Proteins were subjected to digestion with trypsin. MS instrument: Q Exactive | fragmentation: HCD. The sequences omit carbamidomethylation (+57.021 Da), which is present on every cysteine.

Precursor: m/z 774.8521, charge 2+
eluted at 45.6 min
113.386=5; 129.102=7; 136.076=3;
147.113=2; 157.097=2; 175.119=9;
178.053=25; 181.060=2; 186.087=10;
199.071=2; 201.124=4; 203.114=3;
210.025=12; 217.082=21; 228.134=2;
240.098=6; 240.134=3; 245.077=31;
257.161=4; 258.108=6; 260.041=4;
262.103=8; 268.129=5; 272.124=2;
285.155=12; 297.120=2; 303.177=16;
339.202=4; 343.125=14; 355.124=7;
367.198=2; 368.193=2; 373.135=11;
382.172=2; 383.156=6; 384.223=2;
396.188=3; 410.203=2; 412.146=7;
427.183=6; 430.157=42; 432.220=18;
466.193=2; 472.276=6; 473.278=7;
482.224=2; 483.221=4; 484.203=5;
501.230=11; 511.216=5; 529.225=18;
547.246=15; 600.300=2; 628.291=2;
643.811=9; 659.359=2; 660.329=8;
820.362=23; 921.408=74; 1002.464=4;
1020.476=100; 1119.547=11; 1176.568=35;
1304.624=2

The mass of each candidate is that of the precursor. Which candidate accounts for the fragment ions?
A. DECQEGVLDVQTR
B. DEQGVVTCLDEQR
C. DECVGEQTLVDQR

Final answer: B, DEQGVVTCLDEQR.

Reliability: 99%
Labelled peaks: 175.119 (y1+); 303.177 (y2+); 432.220 (y3+); 547.246 (y4+); 660.329 (y5+); 820.362 (y6+); 921.408 (y7+); 1020.476 (y8+); 1119.547 (y9+); 1176.568 (y10+); 1304.624 (y11+); 245.077 (b2+); 373.135 (b3+); 430.157 (b4+); 529.225 (b5+); 628.291 (b6+); 1002.464 (b9+); 643.811 (y11-H2O++); 355.124 (b3-H2O+); 412.146 (b4-H2O+); 511.216 (b5-H2O+); 217.082 (a2+); 501.230 (a5+); 600.300 (a6+); 129.102 (int GV-CO); 157.097 (int GV); 186.087 (int QG); 201.124 (int VT); 240.098 (int EQ-H2O); 258.108 (int EQ); 285.155 (int QGV); 384.223 (int QGVV)